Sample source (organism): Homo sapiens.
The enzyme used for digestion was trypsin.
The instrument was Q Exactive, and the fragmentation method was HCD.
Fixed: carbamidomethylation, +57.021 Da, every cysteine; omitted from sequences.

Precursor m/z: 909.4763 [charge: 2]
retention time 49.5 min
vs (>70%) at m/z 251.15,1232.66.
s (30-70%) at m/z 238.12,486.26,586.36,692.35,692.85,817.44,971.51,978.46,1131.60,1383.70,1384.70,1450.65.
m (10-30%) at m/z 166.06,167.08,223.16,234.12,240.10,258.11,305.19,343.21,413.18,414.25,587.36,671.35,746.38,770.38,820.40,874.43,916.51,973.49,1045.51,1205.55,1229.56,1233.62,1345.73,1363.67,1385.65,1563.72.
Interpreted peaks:
mz,ion
817.44,y7
916.51,y8 +V
1131.60,y10 +SQ
1232.66,y11 +T
1345.73,y12 +I
258.11,b2 +EQ
240.10,b2-H2O
1383.70,b13-NH3
1384.70,b13-NH3 M+1
Best candidate: EQSQITSQVTGQIGWR (confidence 0.90)
Modified residues: none
Chemical formula: C77H124N24O27
Calculated mass: 1816.9068 Da
Precursor mass error: +17.2 ppm
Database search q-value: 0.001
Species: Homo sapiens
Cleavage: one end was not made by the enzyme
Order not fixed by the main ion series: E1-Q2, S3-Q4, S7-Q8, T10-R16